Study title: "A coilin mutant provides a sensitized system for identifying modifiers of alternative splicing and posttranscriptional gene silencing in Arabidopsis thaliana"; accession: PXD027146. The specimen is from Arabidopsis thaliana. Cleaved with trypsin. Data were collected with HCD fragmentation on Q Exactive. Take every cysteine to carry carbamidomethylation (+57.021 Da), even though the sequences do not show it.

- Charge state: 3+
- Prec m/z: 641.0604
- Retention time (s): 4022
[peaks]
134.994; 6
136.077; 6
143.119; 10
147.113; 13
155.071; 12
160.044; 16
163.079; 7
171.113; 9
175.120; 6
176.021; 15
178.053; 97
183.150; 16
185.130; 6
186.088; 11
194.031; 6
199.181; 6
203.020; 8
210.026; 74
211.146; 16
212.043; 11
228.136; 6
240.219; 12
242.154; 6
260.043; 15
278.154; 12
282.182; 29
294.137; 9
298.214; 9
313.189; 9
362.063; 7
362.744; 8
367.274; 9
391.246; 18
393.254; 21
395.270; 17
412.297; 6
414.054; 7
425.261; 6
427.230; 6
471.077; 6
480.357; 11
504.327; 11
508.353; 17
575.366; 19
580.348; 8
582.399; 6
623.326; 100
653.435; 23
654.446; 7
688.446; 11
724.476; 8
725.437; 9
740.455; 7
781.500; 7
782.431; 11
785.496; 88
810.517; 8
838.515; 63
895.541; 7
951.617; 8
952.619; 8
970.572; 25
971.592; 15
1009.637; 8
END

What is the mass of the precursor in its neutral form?
Computed: 1920.159 Da. Method: (m/z − 1.00728) × 3.

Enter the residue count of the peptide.
20 residues in total.

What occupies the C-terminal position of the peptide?
K (lysine).

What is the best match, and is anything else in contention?
KVAILGAAGGIGQPLALLMK (99%)

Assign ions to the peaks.
785.496 -> y7, 838.515 -> b10, 282.182 -> b3-17, 970.572 -> y9, 653.435 -> b7, 393.254 -> y7(2+), 575.366 -> y5, 391.246 -> b9(2+), 395.270 -> b4-17, 508.353 -> b5-17, 211.146 -> b2-17, 147.113 -> y1, 278.154 -> y2, 186.088 -> internal-GQ, 504.327 -> y4, 688.446 -> y6, 143.119 -> internal-VA-28, 313.189 -> internal-LGAA, 298.214 -> internal-AIL, 171.113 -> internal-VA, 952.619 -> b11 isotope, 951.617 -> b11, 362.744 -> b8(2+), 724.476 -> b8, 781.500 -> b9, 185.130 -> internal-AI, 582.399 -> b6, 228.136 -> internal-GGI, 412.297 -> b4

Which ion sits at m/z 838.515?
For m/z 838.515, the assignment is b10: the first 10 residues (KVAILGAAGG), charge 1+.

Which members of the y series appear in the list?
y1, y2, y4, y5, y6, y7 and y9.